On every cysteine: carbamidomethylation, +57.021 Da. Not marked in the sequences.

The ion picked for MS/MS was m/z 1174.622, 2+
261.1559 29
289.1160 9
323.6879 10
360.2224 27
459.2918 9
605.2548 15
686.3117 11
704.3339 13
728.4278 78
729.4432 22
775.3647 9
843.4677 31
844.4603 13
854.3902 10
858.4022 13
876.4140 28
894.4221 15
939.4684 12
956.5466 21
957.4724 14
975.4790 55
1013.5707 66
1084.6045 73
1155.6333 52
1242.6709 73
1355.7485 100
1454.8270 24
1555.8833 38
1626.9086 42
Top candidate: TTTTSMVATVLSAAGLDPTAVVGGK, 99%
Formula: C100H174N26O36S | From protein: UDP-N-acetylmuramate--L-alanine ligase (murC, Q1D0T1) | Protein's organism: Myxococcus xanthus
Peak annotations: [(261.1559, "y3"), (360.2224, "y4"), (459.2918, "y5"), (605.2548, "b6-H2O"), (704.3339, "b7-H2O"), (728.4278, "y8"), (775.3647, "b8-H2O"), (843.4677, "y9"), (876.4140, "b9-H2O"), (894.4221, "b9"), (956.5466, "y10"), (975.4790, "b10-H2O"), (1013.5707, "y11"), (1084.6045, "y12"), (1155.6333, "y13"), (1242.6709, "y14"), (1355.7485, "y15"), (1454.8270, "y16"), (1555.8833, "y17"), (1626.9086, "y18")]

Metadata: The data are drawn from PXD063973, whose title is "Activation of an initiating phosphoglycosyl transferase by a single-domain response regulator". The sample is from Myxococcus xanthus DK 1622. Protease for the digest: trypsin. Data were collected with HCD fragmentation on Orbitrap Exploris 480.